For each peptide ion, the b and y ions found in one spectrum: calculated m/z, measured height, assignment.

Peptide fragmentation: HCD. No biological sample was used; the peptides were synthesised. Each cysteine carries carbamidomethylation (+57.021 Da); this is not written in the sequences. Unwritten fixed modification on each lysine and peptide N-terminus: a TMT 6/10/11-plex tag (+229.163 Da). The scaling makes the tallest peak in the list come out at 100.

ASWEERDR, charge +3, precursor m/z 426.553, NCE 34
175.1190 96 y1
223.6271 27 y3++
288.1484 100 y4++
290.1459 30 y2
301.2073 28 b1
352.6697 3 y5++
388.2393 67 b2
445.7094 5 y6++
489.2254 20 y7++
494.7561 7 b6++
552.2696 28 b7++
574.3187 45 b3
703.3613 34 b4
832.4039 6 b5
890.4115 1 y6
977.4435 1 y7

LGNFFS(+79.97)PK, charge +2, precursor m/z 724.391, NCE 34
343.2543 17 b1
376.2757 24 y1
400.2757 8 b2
473.3285 100 y2
514.3187 11 b3
640.3268 2 y3
661.3871 20 b4
808.4555 10 b5

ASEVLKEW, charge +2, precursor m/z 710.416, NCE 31
205.0972 5 y1
388.2393 13 b2
517.2819 40 b3
543.8498 52 b6++
608.3711 100 b7++
616.3503 37 b4
691.3976 31 y3
729.4344 33 b5
804.4817 30 y4
903.5501 26 y5
1032.5928 14 y6

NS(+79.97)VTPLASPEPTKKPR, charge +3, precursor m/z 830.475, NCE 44
175.1190 39 y1
272.1717 41 y2
344.2131 100 b1
493.8474 9 y4++
511.2115 6 b2
592.8976 73 y6++
629.4296 11 y3
705.9453 36 y8++
711.3276 7 b4
749.4613 9 y9++
784.9799 9 y10++
841.5219 18 y11++
890.0483 22 y12++
1087.7352 6 y5
1184.7880 37 y6
1410.8833 23 y8
1497.9153 9 y9

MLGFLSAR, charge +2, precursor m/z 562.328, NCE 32
175.1190 100 y1
246.1561 9 y2
361.2107 65 b1
446.2722 5 y4
474.2948 30 b2
531.3162 26 b3
593.3406 9 y5
650.3621 52 y6
678.3846 88 b4
763.4461 77 y7
791.4687 63 b5
878.5007 59 b6
949.5378 30 b7

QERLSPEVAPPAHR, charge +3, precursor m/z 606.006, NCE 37
175.1190 94 y1
289.1639 25 y5++
312.1779 6 y2
322.1899 25 b3++
358.2288 6 b1
422.2479 19 b5++
480.2677 31 y4
487.2714 19 b2
535.2956 100 b7++
577.3205 94 y5
584.8298 50 b8++
620.3484 81 b9++
648.3576 44 y6
665.3729 6 y12++
668.8748 31 b10++
717.4011 12 b11++
747.4260 38 y7
752.9197 44 b12++
821.4492 19 b13++
876.4686 12 y8
973.5214 31 y9
1060.5535 12 y10
1069.5840 12 b7
1168.6523 12 b8
1173.6375 6 y11
1239.6895 25 b9
1504.8322 6 b12

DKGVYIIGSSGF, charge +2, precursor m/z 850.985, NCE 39
166.0863 47 y1
223.1077 37 y2
310.1397 8 y3
345.1971 26 b1
567.8498 100 b6++
624.3918 21 b7++
652.9026 18 b8++
696.4186 5 b9++
702.4550 5 b2
759.4765 13 b3
858.5449 21 b4
1021.6083 29 b5
1134.6923 11 b6
1247.7764 3 b7

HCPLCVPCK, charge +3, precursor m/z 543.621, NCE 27
264.1335 3 b2++
312.6599 4 b3++
317.1832 56 y3++
366.7174 4 y4++
367.2291 5 b1
369.2019 25 b4++
376.2757 7 y1
449.2173 66 b5++
498.7515 15 b6++
527.2598 10 b2
536.3064 9 y2
551.8011 1 y7++
633.3591 100 y3
732.4276 7 y4
737.3966 7 b4
892.4582 4 y5
897.4272 8 b5
996.4957 10 b6